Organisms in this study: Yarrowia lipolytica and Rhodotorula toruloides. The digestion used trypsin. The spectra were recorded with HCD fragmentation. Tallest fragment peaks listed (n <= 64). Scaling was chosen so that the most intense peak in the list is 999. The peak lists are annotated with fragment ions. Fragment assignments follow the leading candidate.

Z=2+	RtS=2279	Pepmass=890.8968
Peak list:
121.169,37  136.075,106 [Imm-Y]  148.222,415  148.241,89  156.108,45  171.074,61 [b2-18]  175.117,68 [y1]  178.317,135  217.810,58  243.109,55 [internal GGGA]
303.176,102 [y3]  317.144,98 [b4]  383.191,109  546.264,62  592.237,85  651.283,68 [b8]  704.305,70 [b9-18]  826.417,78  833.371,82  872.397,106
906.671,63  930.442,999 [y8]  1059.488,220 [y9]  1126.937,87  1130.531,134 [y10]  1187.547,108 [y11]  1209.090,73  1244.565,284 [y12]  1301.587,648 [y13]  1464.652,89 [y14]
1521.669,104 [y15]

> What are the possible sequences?
* STAGYGGGAEPSWQEGAR (confidence 99%)

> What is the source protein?
ubiquitinyl hydrolase 1 (FGENESH: predicted gene_2.633, A0A0K3C9Q1, Rhodotorula toruloides), residues 202 to 219 (other genes whose proteins hold it: 1).

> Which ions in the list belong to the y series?
y1, y3, y8, y9, y10, y11, y12, y13, y14 and y15.

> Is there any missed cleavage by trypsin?
No.

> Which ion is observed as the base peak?
m/z 930.442 is identified as y8, representing the last 8 residues (PSWQEGAR), charge 1+.